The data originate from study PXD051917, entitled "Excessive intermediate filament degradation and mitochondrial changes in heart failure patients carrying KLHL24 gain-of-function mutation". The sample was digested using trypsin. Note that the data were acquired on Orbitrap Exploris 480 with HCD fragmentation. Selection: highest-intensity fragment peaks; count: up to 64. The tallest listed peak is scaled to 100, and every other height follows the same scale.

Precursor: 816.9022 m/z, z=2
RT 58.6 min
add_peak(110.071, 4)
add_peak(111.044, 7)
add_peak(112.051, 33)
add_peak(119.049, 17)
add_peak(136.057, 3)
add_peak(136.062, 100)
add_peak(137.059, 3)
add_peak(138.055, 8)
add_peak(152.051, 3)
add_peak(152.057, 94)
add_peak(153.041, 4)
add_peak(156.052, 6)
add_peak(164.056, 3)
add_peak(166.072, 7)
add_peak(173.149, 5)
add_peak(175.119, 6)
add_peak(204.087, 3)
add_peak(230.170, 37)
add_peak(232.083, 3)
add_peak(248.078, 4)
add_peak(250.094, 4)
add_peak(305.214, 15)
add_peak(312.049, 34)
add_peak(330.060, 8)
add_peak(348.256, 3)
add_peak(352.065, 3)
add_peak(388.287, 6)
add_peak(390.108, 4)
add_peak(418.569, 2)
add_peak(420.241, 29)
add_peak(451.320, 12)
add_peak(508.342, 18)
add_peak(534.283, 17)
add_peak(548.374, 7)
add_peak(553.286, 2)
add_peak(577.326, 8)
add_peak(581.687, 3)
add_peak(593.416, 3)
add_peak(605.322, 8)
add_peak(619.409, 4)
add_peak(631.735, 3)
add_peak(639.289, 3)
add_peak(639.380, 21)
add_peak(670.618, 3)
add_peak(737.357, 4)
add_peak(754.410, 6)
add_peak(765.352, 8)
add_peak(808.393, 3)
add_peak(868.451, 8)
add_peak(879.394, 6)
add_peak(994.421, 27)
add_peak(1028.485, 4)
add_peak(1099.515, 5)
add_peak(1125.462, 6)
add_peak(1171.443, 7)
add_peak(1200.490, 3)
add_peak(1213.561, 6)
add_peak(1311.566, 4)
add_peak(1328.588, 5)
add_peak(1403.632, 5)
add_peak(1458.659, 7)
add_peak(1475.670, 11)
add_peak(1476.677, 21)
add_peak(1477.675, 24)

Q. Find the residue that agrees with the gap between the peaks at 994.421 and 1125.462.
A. The gap equals 131.041 and corresponds to methionine (M), which has a residue mass of 131.040.

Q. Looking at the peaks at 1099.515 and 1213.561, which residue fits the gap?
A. The two peaks differ by 114.046; this matches asparagine (N), residue mass 114.043.

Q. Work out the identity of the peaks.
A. y1 451.320; y2 508.342; y3 639.380; y4 754.410; y5 868.451; y6 1028.485; y7 1099.515; y8 1213.561; b1 420.241; b2 534.283; b3 605.322; b4 765.352; b5 879.394; b6 994.421; b7 1125.462; a3 577.326; a4 737.357; prec-NH3^2+ 808.393; int(C[Carbamidomethyl]ND) 390.108; tag ion 305.214

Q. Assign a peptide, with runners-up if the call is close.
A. [TMTpro]-DNAC[Carbamidomethyl]NDMGK[TMTpro]
Estimated probability: 99%

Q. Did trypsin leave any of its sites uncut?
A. Missed cleavages: none.